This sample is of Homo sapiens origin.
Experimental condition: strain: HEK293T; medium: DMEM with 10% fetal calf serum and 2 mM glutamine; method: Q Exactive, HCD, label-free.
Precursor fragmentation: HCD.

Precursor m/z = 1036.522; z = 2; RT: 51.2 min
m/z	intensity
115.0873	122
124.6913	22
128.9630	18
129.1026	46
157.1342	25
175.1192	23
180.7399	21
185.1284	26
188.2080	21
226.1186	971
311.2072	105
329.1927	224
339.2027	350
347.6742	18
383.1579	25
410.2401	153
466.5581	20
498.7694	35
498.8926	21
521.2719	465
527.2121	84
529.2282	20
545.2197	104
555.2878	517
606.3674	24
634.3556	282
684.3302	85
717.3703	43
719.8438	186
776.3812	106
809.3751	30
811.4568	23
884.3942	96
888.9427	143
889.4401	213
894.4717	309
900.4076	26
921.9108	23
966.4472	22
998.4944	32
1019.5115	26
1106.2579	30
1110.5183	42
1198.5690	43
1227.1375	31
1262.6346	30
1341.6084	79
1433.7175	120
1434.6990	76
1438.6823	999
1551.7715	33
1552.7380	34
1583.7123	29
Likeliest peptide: (-17.03)-QALPQLPGSSSEPLEPEPGR
Estimated probability: 90%
Mods: cyclisation to pyroglutamate on the N-terminus
Share of listed intensity explained: 78%
Bonds covered: 8 of 19
Fragment matches:
* 157.1342 = AL-CO internal
* 175.1192 = y1
* 185.1284 = AL internal
* 226.1186 = PQ internal
* 329.1927 = y3
* 339.2027 = LPQ internal
* 410.2401 = ALPQ internal
* 521.2719 = b5
* 545.2197 = PGSSSE internal
* 555.2878 = y5
* 634.3556 = b6
* 684.3302 = y6
* 719.8438 = y14^2+
* 776.3812 = y15^2+
* 888.9427 = y17^2+
* 889.4401 = y17^2+ 13C
* 894.4717 = y8
* 1438.6823 = y14
* 1551.7715 = y15